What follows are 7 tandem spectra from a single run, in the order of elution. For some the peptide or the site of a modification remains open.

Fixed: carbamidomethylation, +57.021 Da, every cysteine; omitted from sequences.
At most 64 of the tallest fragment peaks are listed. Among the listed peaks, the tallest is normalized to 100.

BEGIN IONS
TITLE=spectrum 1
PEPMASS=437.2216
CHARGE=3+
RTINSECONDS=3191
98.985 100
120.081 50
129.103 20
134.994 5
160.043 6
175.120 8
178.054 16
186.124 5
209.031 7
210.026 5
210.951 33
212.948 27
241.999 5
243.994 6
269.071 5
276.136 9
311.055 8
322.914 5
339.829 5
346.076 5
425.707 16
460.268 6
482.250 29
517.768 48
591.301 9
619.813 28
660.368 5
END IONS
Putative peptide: AGFAISESSERR (99%)
Bond coverage: 7 of 11
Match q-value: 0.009
Order not shown by the fragments: S6-S9, E10-R11
What each peak is:
  120.081 immonium F
  175.120 y(1)
  276.136 b(3)
  425.707 y(7)++
  460.268 y(3)
  482.250 y(8)++
  517.768 y(9)++
  591.301 y(10)++
  619.813 y(11)++

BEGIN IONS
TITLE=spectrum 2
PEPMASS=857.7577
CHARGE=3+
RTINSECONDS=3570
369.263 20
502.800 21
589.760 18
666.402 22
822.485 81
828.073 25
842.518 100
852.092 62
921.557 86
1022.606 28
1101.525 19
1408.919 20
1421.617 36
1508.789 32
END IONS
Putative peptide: VIRPAEVGVTQGGEN[Deamidated]QEEKKESDA (70%) / VIRPAEVGVTQGGENQ[Deamidated]EEKKESDA (10%) / other (20%)
The site of the modification is ambiguous.
What each peak is under the best match:
  369.263 b(3)
  502.800 b(10)-H2O++
  589.760 y(10)++
  666.402 b(6)
  822.485 b(8)
  852.092 p-NH3+++
  921.557 b(9)
  1022.606 b(10)
  1421.617 y(13)
  1508.789 b(15)

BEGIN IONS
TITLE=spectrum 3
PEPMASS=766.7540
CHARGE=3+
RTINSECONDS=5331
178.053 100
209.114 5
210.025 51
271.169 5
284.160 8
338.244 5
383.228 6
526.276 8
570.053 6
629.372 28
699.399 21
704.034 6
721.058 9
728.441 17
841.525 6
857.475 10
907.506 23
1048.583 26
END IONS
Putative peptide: TTPSVVAMN[Deamidated]QKGELLVGTPAKR (45%) / TTPSVVAMNQ[Deamidated]KGELLVGTPAKR (15%) / other (40%)
The site of the modification is ambiguous.
What each peak is under the best match:
  284.160 internal PSV
  383.228 internal PSVV
  629.372 y(6)
  728.441 y(7)
  841.525 y(8)
  857.475 y(16)++
  1048.583 y(20)++

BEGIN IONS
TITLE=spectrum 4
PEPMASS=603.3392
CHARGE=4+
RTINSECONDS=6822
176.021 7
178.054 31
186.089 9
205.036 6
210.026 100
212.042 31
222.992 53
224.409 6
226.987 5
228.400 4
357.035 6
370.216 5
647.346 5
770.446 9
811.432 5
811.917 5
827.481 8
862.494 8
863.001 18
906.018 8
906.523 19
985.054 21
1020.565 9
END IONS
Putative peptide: ALNAAGTSAILRLPENSPTWAKK as its M+1 isotope (60%) / other (40%)
What each peak is:
  370.216 b(4)
  770.446 y(13)++
  862.494 y(15)++
  863.001 y(15)++ M+1
  906.018 y(16)++
  906.523 y(16)++ M+1
  985.054 y(18)++
  1020.565 y(19)++

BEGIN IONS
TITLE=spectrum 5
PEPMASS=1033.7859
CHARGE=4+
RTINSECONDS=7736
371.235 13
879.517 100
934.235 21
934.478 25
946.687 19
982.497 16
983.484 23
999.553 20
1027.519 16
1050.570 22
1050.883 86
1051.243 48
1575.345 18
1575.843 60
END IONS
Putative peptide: TSPLPESN[Deamidated]GVPEGNIESNVVISHEEEAPILIPTHGIAKR (30%) / TSPLPESNGVPEGNIESN[Deamidated]VVISHEEEAPILIPTHGIAKR (15%) / TSPLPESNGVPEGN[Deamidated]IESNVVISHEEEAPILIPTHGIAKR (15%) / other (40%)
What each peak is under the best match:
  879.517 y(8)
  983.484 b(10)
  999.553 y(18)++
  1050.570 y(29)+++
  1575.345 y(29)++
  1575.843 y(29)++ M+1

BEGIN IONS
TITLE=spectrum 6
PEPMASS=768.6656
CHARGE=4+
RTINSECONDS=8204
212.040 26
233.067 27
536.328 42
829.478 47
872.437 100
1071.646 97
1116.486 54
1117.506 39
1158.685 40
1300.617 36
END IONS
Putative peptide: RVGDSESVGGDGLAISELGISPEIVKALSSK as its M+1 isotope (60%) / other (40%)
What each peak is:
  536.328 y(10)++
  829.478 y(16)++
  1071.646 y(10)
  1116.486 b(12)
  1158.685 y(11)
  1300.617 b(14)

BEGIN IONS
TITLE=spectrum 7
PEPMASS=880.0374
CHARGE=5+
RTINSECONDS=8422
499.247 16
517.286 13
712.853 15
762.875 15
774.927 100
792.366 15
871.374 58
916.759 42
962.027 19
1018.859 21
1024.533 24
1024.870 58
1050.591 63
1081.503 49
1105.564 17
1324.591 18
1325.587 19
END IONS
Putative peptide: FGMEKYDPINEPFDPNRHN[Deamidated]AVFQVPDASKPEGTVAHVLK as its M+1 isotope (25%) / FGMEKYDPINEPFDPN[Deamidated]RHNAVFQVPDASKPEGTVAHVLK as its M+1 isotope (20%) / FGMEKYDPIN[Deamidated]EPFDPNRHNAVFQVPDASKPEGTVAHVLK as its M+1 isotope (5%) / FGMEKYDPINEPFDPNRHNAVFQVPDASKPEGTVAHVLK as its M+2 isotope (5%) / other (45%)
Deamidation and a 13C precursor both add about 1 Da.
What each peak is under the best match:
  517.286 y(10)-NH3++
  774.927 y(15)++
  871.374 b(7)
  916.759 b(23)+++
  962.027 y(18)++
  1024.533 y(28)+++
  1024.870 y(28)+++ M+1
  1050.591 y(10)
  1081.503 b(9)
  1105.564 y(30)+++
  1324.591 b(11)
  1325.587 b(11) M+1

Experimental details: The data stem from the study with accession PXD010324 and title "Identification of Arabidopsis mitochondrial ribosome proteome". This sample is of Arabidopsis thaliana origin. Mitochondrial immunoprecipitates or sucrose gradient fractions were precipitated with ammonium acetate in methanol and digested with trypsin. They were analysed by nanoLC-ESI-MS/MS on an EASY-nLC 1000 coupled to a Q Exactive Plus with a 160-min gradient. Recorded for this sample: material: purified mitochondria from flowers; dose: 100 mM KCl. Protease: trypsin.